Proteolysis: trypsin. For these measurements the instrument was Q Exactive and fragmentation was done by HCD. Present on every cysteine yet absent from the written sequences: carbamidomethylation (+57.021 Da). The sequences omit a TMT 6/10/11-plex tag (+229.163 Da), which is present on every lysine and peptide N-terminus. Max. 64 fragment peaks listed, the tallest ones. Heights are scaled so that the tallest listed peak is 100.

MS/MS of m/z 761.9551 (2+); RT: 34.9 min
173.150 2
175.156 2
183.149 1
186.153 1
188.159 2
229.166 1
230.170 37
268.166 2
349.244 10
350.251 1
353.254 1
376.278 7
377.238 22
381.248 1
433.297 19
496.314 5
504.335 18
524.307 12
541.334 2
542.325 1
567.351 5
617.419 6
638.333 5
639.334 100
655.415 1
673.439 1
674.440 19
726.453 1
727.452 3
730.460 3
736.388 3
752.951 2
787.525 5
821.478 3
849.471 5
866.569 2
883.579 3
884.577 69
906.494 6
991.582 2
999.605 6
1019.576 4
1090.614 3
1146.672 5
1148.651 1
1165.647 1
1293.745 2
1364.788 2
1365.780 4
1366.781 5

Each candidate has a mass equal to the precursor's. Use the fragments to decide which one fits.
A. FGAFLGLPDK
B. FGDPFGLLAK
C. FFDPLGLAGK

Selected: C, FFDPLGLAGK. Ion matches (b and y): 3 for A, 3 for B and 17 for C.

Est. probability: 99%
Fragment annotation:
  230.170 whole tag
  268.166 int PLG
  349.244 a1
  376.278 y1
  377.238 b1
  381.248 int PLGL
  433.297 y2
  496.314 a2
  504.335 y3
  524.307 b2
  617.419 y4
  639.334 b3
  674.440 y5
  736.388 b4
  752.951 prec-H2O(2+)
  787.525 y6
  821.478 a5
  849.471 b5
  884.577 y7
  906.494 b6
  991.582 a7
  999.605 y8
  1019.576 b7
  1090.614 b8
  1146.672 y9